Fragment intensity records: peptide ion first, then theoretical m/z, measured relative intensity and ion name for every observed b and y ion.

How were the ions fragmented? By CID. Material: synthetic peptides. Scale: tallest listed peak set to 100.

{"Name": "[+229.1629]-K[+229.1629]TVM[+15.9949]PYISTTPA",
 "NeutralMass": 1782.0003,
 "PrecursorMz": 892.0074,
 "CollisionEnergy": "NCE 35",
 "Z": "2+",
 "peakList": [[587.43,2.0,"b(1)"],[597.85,10.0,"b(6)(2+)"],[654.39,36.0,"b(7)(2+)"],[688.48,3.0,"b(2)"],[697.91,21.0,"b(8)(2+)"],[748.43,20.0,"b(9)(2+)"],[787.54,3.0,"b(3)"],[798.96,100.0,"b(10)(2+)"],[847.48,3.0,"b(11)(2+)"],[849.44,2.0,"y(8)"],[934.58,11.0,"b(4)"],[1194.70,3.0,"b(6)"],[1307.78,7.0,"b(7)"],[1394.81,2.0,"b(8)"],[1495.86,3.0,"b(9)"],[1596.91,5.0,"b(10)"]]}

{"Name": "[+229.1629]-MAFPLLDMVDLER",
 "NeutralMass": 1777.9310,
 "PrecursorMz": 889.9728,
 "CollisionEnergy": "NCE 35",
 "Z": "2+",
 "peakList": [[361.21,22.0,"b(1)"],[417.25,28.0,"y(3)"],[432.25,39.0,"b(2)"],[439.21,4.0,"y(7)(2+)"],[532.27,2.0,"y(4)"],[552.29,3.0,"y(9)(2+)"],[579.32,61.0,"b(3)"],[631.34,2.0,"y(5)"],[674.35,2.0,"y(11)(2+)"],[676.37,2.0,"b(4)"],[762.38,75.0,"y(6)"],[789.45,13.0,"b(5)"],[877.41,9.0,"y(7)"],[902.54,6.0,"b(6)"],[990.49,9.0,"y(8)"],[1017.56,63.0,"b(7)"],[1103.58,5.0,"y(9)"],[1148.60,9.0,"b(8)"],[1200.63,100.0,"y(10)"],[1247.67,6.0,"b(9)"],[1347.70,28.0,"y(11)"],[1362.70,40.0,"b(10)"],[1418.73,30.0,"y(12)"],[1475.78,2.0,"b(11)"],[1604.83,16.0,"b(12)"]]}

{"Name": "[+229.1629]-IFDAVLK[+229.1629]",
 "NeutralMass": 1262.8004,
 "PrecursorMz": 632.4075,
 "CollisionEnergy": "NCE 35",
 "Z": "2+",
 "peakList": [[343.25,22.0,"b(1)"],[376.28,24.0,"y(1)"],[489.36,30.0,"y(2)"],[490.32,18.0,"b(2)"],[588.43,12.0,"y(3)"],[605.35,100.0,"b(3)"],[659.47,91.0,"y(4)"],[676.39,14.0,"b(4)"],[774.49,17.0,"y(5)"],[775.46,27.0,"b(5)"],[888.54,13.0,"b(6)"],[921.56,41.0,"y(6)"]]}

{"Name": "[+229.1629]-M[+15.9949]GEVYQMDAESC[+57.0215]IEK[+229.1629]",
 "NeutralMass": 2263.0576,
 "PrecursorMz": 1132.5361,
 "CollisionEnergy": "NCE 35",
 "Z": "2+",
 "peakList": [[376.28,18.0,"y(1)"],[377.21,4.0,"b(1)"],[505.32,13.0,"y(2)"],[563.27,8.0,"b(3)"],[618.40,7.0,"y(3)"],[662.34,10.0,"b(4)"],[778.43,11.0,"y(4)"],[801.87,1.0,"y(11)(2+)"],[825.40,10.0,"b(5)"],[865.47,38.0,"y(5)"],[953.46,13.0,"b(6)"],[994.51,12.0,"y(6)"],[1065.54,100.0,"y(7)"],[1084.50,10.0,"b(7)"],[1180.57,22.0,"y(8)"],[1199.53,37.0,"b(8)"],[1270.56,6.0,"b(9)"],[1311.61,18.0,"y(9)"],[1399.61,13.0,"b(10)"],[1439.67,13.0,"y(10)"],[1486.64,1.0,"b(11)"],[1602.73,25.0,"y(11)"],[1646.67,2.0,"b(12)"],[1701.80,13.0,"y(12)"],[1759.75,3.0,"b(13)"],[1830.85,1.0,"y(13)"],[1887.87,9.0,"y(14)"],[1888.80,14.0,"b(14)"]]}

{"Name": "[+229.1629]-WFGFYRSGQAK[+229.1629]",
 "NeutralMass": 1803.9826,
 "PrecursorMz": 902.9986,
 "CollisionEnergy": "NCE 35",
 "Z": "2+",
 "peakList": [[360.22,1.0,"y(5)(2+)"],[376.28,87.0,"y(1)"],[416.25,45.0,"b(1)"],[438.27,1.0,"y(6)(2+)"],[447.31,19.0,"y(2)"],[519.80,4.0,"y(7)(2+)"],[543.79,4.0,"b(6)(2+)"],[563.32,33.0,"b(2)"],[575.37,10.0,"y(3)"],[587.31,3.0,"b(7)(2+)"],[593.33,5.0,"y(8)(2+)"],[615.82,7.0,"b(8)(2+)"],[620.34,25.0,"b(3)"],[621.84,13.0,"y(9)(2+)"],[632.39,25.0,"y(4)"],[679.85,18.0,"b(9)(2+)"],[695.38,25.0,"y(10)(2+)"],[715.36,18.0,"b(10)(2+)"],[719.42,54.0,"y(5)"],[767.41,42.0,"b(4)"],[875.53,100.0,"y(6)"],[930.47,22.0,"b(5)"],[1038.59,31.0,"y(7)"],[1086.57,31.0,"b(6)"],[1173.60,14.0,"b(7)"],[1185.66,20.0,"y(8)"],[1230.63,10.0,"b(8)"],[1242.68,73.0,"y(9)"],[1358.68,12.0,"b(9)"],[1389.75,76.0,"y(10)"],[1429.72,43.0,"b(10)"]]}

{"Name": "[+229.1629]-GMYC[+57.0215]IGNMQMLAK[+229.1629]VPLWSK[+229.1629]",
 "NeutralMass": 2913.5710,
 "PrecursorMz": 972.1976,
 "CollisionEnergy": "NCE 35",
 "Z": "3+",
 "peakList": [[287.19,1.1,"b(1)"],[376.28,20.0,"y(1)"],[418.23,2.2,"b(2)"],[430.27,2.2,"y(5)(2+)"],[463.31,8.9,"y(2)"],[581.30,4.4,"b(3)"],[649.39,12.2,"y(3)"],[658.43,8.9,"y(7)(2+)"],[693.95,8.9,"y(8)(2+)"],[741.33,10.0,"b(4)"],[750.49,5.6,"y(9)(2+)"],[762.47,5.6,"y(4)"],[816.01,5.6,"y(10)(2+)"],[854.41,12.2,"b(5)"],[859.52,82.2,"y(5)"],[880.04,7.8,"y(11)(2+)"],[911.43,4.4,"b(6)"],[945.56,10.0,"y(12)(2+)"],[958.59,20.0,"y(6)"],[979.00,42.2,"b(13)(2+)"],[1002.58,2.2,"y(13)(2+)"],[1025.47,6.7,"b(7)"],[1028.53,100.0,"b(14)(2+)"],[1031.09,7.8,"y(14)(2+)"],[1077.06,2.2,"b(15)(2+)"],[1087.63,10.0,"y(15)(2+)"],[1133.60,12.2,"b(16)(2+)"],[1156.52,3.3,"b(8)"],[1167.65,8.9,"y(16)(2+)"],[1226.64,7.8,"b(17)(2+)"],[1270.16,3.3,"b(18)(2+)"],[1284.57,7.8,"b(9)"],[1314.70,3.3,"y(18)(2+)"],[1315.85,8.9,"y(7)"],[1386.89,5.6,"y(8)"],[1415.61,3.3,"b(10)"],[1499.97,3.3,"y(9)"],[1528.70,4.4,"b(11)"],[1599.74,6.7,"b(12)"],[1956.99,1.1,"b(13)"]]}

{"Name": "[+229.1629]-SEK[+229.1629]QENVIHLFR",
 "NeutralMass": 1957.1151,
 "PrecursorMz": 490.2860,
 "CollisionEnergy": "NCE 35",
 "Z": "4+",
 "peakList": [[175.12,2.0,"y(1)"],[286.67,28.0,"y(4)(2+)"],[300.18,1.0,"y(7)(3+)"],[322.19,8.0,"y(2)"],[343.21,11.0,"y(5)(2+)"],[392.75,8.0,"y(6)(2+)"],[402.26,13.0,"b(3)(2+)"],[435.27,22.0,"y(3)"],[446.24,3.0,"b(2)"],[449.77,6.0,"y(7)(2+)"],[466.28,15.0,"b(4)(2+)"],[504.97,1.0,"y(10)(3+)"],[508.62,16.0,"b(9)(3+)"],[530.81,21.0,"b(5)(2+)"],[546.32,6.0,"b(10)(3+)"],[547.98,1.0,"y(11)(3+)"],[572.33,72.0,"y(4)"],[587.83,47.0,"b(6)(2+)"],[595.34,4.0,"b(11)(3+)"],[637.36,100.0,"b(7)(2+)"],[685.41,16.0,"y(5)"],[693.90,45.0,"b(8)(2+)"],[784.48,2.0,"y(6)"]]}

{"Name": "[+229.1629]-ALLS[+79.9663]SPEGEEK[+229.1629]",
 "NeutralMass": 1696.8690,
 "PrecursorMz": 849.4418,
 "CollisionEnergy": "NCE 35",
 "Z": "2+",
 "peakList": [[301.21,19.0,"b(1)"],[376.28,39.0,"y(1)"],[414.29,39.0,"b(2)"],[459.24,9.0,"y(6)(2+)"],[502.76,4.0,"y(7)(2+)"],[505.32,32.0,"y(2)"],[527.38,57.0,"b(3)"],[586.26,4.0,"y(8)(2+)"],[634.36,9.0,"y(3)"],[642.80,2.0,"y(9)(2+)"],[691.38,50.0,"y(4)"],[694.37,2.0,"b(4)"],[699.34,4.0,"y(10)(2+)"],[781.41,10.0,"b(5)"],[820.42,36.0,"y(5)"],[878.46,3.0,"b(6)"],[917.48,85.0,"y(6)"],[1004.51,100.0,"y(7)"],[1007.50,18.0,"b(7)"],[1064.52,9.0,"b(8)"],[1171.51,18.0,"y(8)"],[1193.57,14.0,"b(9)"],[1284.59,5.0,"y(9)"],[1322.61,13.0,"b(10)"],[1397.68,8.0,"y(10)"]]}

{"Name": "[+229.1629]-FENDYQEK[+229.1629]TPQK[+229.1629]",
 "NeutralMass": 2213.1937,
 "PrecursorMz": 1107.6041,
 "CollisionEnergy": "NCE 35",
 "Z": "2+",
 "peakList": [[376.28,31.0,"y(1)"],[377.24,14.0,"b(1)"],[504.33,5.0,"y(2)"],[506.28,11.0,"b(2)"],[594.87,3.0,"y(6)(2+)"],[601.39,100.0,"y(3)"],[620.32,7.0,"b(3)"],[658.90,8.0,"y(7)(2+)"],[702.43,40.0,"y(4)"],[735.35,82.0,"b(4)"],[740.43,86.0,"y(8)(2+)"],[756.89,5.0,"b(8)(2+)"],[797.95,7.0,"y(9)(2+)"],[807.41,3.0,"b(9)(2+)"],[854.97,24.0,"y(10)(2+)"],[898.41,13.0,"b(5)"],[919.97,8.0,"b(11)(2+)"],[1026.47,14.0,"b(6)"],[1059.69,37.0,"y(5)"],[1155.52,31.0,"b(7)"],[1188.74,9.0,"y(6)"],[1316.79,8.0,"y(7)"],[1479.86,49.0,"y(8)"],[1512.77,28.0,"b(8)"],[1594.88,7.0,"y(9)"],[1613.82,31.0,"b(9)"],[1708.93,1.0,"y(10)"],[1710.87,7.0,"b(10)"],[1837.97,2.0,"y(11)"],[1838.93,16.0,"b(11)"]]}

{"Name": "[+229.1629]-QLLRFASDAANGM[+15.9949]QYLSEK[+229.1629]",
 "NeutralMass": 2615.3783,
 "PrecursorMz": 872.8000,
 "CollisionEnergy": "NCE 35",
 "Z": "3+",
 "peakList": [[376.28,29.4,"y(1)"],[505.32,17.7,"y(2)"],[572.30,5.9,"y(7)(2+)"],[580.83,100.0,"b(8)(2+)"],[592.35,41.2,"y(3)"],[616.35,5.9,"b(9)(2+)"],[651.87,5.9,"b(10)(2+)"],[705.43,29.4,"y(4)"],[708.89,5.9,"b(11)(2+)"],[737.40,11.8,"b(12)(2+)"],[740.50,5.9,"b(4)"],[810.92,11.8,"b(13)(2+)"],[956.48,23.5,"b(15)(2+)"],[958.60,5.9,"b(6)"],[996.56,5.9,"y(6)"],[1013.02,5.9,"b(16)(2+)"],[1056.54,17.7,"b(17)(2+)"],[1121.06,11.8,"b(18)(2+)"],[1130.09,5.9,"y(18)(2+)"],[1160.66,5.9,"b(8)"],[1200.61,11.8,"y(8)"],[1231.70,23.5,"b(9)"],[1302.74,5.9,"b(10)"],[1456.73,11.8,"y(11)"]]}

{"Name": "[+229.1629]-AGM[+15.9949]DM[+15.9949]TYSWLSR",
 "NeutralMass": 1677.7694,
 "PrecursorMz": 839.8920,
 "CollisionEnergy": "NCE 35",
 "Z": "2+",
 "peakList": [[301.21,50.0,"b(1)"],[620.29,100.0,"b(4)"],[648.35,100.0,"y(5)"],[1059.49,100.0,"y(8)"]]}